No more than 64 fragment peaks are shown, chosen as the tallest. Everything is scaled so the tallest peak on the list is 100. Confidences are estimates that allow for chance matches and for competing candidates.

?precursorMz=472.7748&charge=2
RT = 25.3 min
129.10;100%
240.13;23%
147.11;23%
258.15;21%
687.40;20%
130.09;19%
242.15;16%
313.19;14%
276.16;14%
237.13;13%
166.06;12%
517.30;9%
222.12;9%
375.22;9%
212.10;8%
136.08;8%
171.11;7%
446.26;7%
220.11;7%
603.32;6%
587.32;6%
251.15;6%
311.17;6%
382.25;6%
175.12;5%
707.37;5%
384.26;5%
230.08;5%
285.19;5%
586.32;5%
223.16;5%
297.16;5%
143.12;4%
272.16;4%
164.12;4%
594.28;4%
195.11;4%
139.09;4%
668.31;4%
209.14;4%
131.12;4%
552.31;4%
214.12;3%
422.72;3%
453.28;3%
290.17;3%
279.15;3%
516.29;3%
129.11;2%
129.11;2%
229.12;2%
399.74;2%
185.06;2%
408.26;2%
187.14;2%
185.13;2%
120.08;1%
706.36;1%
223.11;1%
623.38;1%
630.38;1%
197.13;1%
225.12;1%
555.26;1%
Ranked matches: {"EKGLAAVEK": 0.99}
Modifications: none | Formula: C41H73N11O14 | Monoisotopic mass: 943.5338 Da | Intensity explained: 59% | Backbone bonds with an ion: 8 of 8 | Order taken from the database: none
Explained peaks: y(1)-H2O+ = 129.10, b(2)-H2O+ = 240.13, y(1)+ = 147.11, b(2)+ = 258.15, y(7)+ = 687.40, y(1)-NH3+ = 130.09, int(GLA) = 242.15, int(GLAA) = 313.19, y(2)+ = 276.16, y(5)+ = 517.30, y(3)+ = 375.22, y(4)+ = 446.26, b(3)-H2O+ = 297.16, b(6)-H2O+ = 552.31, y(8)-NH3++ = 399.74, y(8)++ = 408.26, y(6)+ = 630.38

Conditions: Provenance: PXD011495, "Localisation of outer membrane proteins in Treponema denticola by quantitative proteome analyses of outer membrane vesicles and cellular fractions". Material from Treponema denticola ATCC 35405 was analysed. Conditions of this sample: strain: ATCC 35405. Protease used: trypsin. Data were collected with HCD fragmentation on Q Exactive.